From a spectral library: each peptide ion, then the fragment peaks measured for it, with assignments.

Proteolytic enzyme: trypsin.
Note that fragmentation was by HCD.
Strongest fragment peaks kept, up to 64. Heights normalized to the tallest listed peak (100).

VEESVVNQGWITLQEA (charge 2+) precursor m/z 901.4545
157.368 14
159.092 36 imm W
187.144 52 internal IT-CO
200.138 14
201.087 96 y2-H2O
201.124 36 a2
213.087 18
215.139 52 internal IT
217.082 12 internal ES
219.099 17 y2
229.119 81 b2
241.082 47 internal EE-H2O
242.150 64 internal LQ
243.109 22 internal NQ
244.108 15 internal GW
258.109 57 internal QE
259.093 12 internal EE
261.156 30
299.145 14
300.129 14 internal NQG
310.216 14
329.147 100 y3-H2O
330.131 27 y3-NH3
343.200 24 internal TLQ
347.160 58 y3
358.162 45 b3
360.226 19
371.193 18 internal LQE
395.075 16
397.210 16
427.184 51 b4-H2O
445.191 24 b4
458.217 22
472.243 16 internal TLQE
486.211 15 internal NQGW
489.263 16
498.256 25
516.267 19 a5
526.258 55 b5-H2O
544.263 39 b5
557.297 17
585.288 15
618.316 26
626.311 13
681.344 13
682.339 16
698.364 13
699.388 14
731.393 24
826.355 16
844.481 23
884.476 36
885.438 24 b8
915.514 27
925.446 19
1078.559 20
1093.479 14
1112.554 18
1128.533 14 b10
1150.570 16
1844.600 14
Chance of being right: 0.99

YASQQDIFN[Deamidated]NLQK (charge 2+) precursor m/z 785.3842
181.061 11
198.089 7 internal SQ-H2O
207.114 75 a2
216.098 48 internal SQ
226.085 7
228.137 6 internal NL
230.077 10 internal N[Deamidated]N
235.108 67 b2
237.134 8
239.114 8
242.152 7 internal LQ
244.094 8 internal QD
257.126 9 internal QQ
257.162 16 y2-H2O
258.144 24 y2-NH3
275.171 28 y2
304.131 7 b3-H2O
321.157 11
322.141 17 b3
327.132 7
339.167 10
343.161 8 internal N[Deamidated]NL
344.160 10 internal SQQ
355.127 13
377.144 7 internal FN[Deamidated]N
388.256 23 y3
432.189 8 b4-H2O
440.219 8
442.157 7
450.200 9 b4
459.185 18 internal SQQD
467.227 8
468.213 6
485.271 10 y4-NH3
490.233 8 internal IFN[Deamidated]N
502.300 60 y4
530.224 7
551.781 7 y9-H2O++
561.239 7
600.298 6 y5-NH3
601.269 6
615.817 9 y10-H2O++
617.328 77 y5
618.317 13
676.259 6 b6-NH3
693.287 10 b6
746.377 7
747.371 15 y6-NH3
764.396 100 y6
829.380 7
877.476 34 y7
948.475 7
974.489 6 y8-H2O
975.489 11 y8-NH3
992.506 62 y8
1102.547 10 y9-H2O
1103.551 39 y9-NH3
1104.540 17
1120.573 31 y9
1121.559 13
1231.605 13 y10-NH3
1248.629 8 y10
1335.659 25 y11
1406.699 7 y12
Chance of being right: 0.90
Other possibilities: YASQQDIFNN[Deamidated]LQK (confidence 0.05)

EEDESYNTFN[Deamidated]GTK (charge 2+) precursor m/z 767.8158
213.088 25
229.493 33
231.099 53 a2
233.092 24
241.082 73 b2-H2O
245.078 77 internal ED
248.162 26 y2
259.092 36 b2
276.166 45
305.183 74 y3
314.100 28
356.110 57 b3-H2O
420.208 100 y4
421.217 22
446.227 35
567.280 39 y5
668.331 28 y6
718.296 30
782.370 79 y7
865.353 32
945.428 44 y8
980.395 35
1032.470 37 y9
1033.459 43
1338.515 26
Chance of being right: 0.99

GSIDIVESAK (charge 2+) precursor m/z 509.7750
110.071 33
117.066 12 a2
120.081 33
129.066 10
129.103 30 y1-H2O
130.087 10 y1-NH3
136.076 80
145.061 14 b2
147.113 25 y1
155.082 6
157.134 6
173.093 8
173.129 19
175.119 35
185.165 7
187.109 5
201.088 9
201.123 19 y2-NH3
207.113 13
209.103 6
209.127 5
212.140 5
218.151 8 y2
229.119 32
240.135 20 b3-H2O
244.166 5
249.125 5
266.125 9
269.126 6
287.136 6
304.163 20
305.183 28 y3
316.152 6 internal SID
328.189 8 internal DIV
337.200 6
355.162 7 b4-H2O
365.196 9
373.172 14 b4
379.186 13
416.216 8 y4-H2O
417.247 30
434.225 24 y4
436.233 9
457.231 7 internal DIVE
488.284 67
493.260 5
523.229 7
533.294 43 y5
561.317 5
587.303 5
594.298 8
599.317 15
617.327 51
622.295 29
646.380 32 y6
688.365 23
743.323 10
745.386 26
761.405 100 y7
785.362 6
814.365 7
842.379 34
874.494 13 y8
913.415 17
Chance of being right: 0.99